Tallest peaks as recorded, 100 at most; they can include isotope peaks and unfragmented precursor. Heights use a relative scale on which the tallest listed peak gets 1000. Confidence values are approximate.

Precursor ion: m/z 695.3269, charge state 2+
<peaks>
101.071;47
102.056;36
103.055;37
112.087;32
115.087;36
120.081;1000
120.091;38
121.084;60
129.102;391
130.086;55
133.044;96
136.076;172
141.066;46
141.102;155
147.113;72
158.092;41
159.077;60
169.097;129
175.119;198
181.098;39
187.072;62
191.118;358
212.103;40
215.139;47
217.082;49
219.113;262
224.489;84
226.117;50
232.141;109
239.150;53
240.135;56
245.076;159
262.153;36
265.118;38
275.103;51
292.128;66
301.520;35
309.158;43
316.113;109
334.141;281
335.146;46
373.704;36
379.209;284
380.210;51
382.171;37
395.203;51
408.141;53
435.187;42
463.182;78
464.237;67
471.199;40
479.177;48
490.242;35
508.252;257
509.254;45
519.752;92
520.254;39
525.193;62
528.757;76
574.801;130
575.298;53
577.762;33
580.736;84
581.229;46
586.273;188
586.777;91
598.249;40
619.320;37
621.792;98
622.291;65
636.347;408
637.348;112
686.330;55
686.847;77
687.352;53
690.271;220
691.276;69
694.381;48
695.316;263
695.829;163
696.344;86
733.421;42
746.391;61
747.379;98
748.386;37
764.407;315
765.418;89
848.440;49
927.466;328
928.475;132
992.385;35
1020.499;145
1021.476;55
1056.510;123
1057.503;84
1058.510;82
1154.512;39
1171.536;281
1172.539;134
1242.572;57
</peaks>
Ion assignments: 175.119 is y1 +R, 232.141 is y2 +G, 379.209 is y3 +F, 508.252 is y4 +E, 636.347 is y5 +K, 764.407 is y6 +Q, 927.466 is y7 +Y, 464.237 is y7^2+, 1056.510 is y8 +E, 528.757 is y8^2+, 1171.536 is y9 +D, 586.273 is y9^2+, 1242.572 is y10 +A, 621.792 is y10^2+, 219.113 is b2 +FA, 334.141 is b3 +D, 463.182 is b4 +E, 158.092 is y1-NH3, 490.242 is y4-H2O, 619.320 is y5-NH3, 746.391 is y6-H2O, 747.379 is y6-NH3, 373.704 is y6-H2O^2+, 519.752 is y8-H2O^2+, 1154.512 is y9-NH3, 577.762 is y9-NH3^2+, 191.118 is a2, 435.187 is a4, 159.077 is int AD-CO, 187.072 is int AD, 217.082 is int DE-CO, 245.076 is int DE, 292.128 is int YQ, 316.113 is int ADE, 408.141 is int DEY, 479.177 is int ADEY, 101.071 is immonium Q, 102.056 is immonium E, 112.087 is immonium R-NH3, 120.081 is immonium F, 136.076 is immonium Y, 121.084 is immonium F isotope, 335.146 is b3 isotope, 380.210 is y3 isotope, 509.254 is y4 isotope, 520.254 is y8-H2O^2+ isotope, 586.777 is y9^2+ isotope, 622.291 is y10^2+ isotope, 637.348 is y5 isotope, 748.386 is y6-NH3 isotope, 928.475 is y7 isotope, 1172.539 is y9 isotope
Best candidate: FADEYQKEFGR [0.99]
Modified residues: none | Monoisotopic mass: 1388.6361 Da | Error: +2.3 ppm | Observed mass: 1388.639 Da

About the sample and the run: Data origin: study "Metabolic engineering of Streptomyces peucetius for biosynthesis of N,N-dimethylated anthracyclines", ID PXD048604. The sample under study is from Streptomyces peucetius subsp. caesius. The peptides come from proteins digested with trypsin. MS instrument: Q Exactive HF | fragmentation: HCD.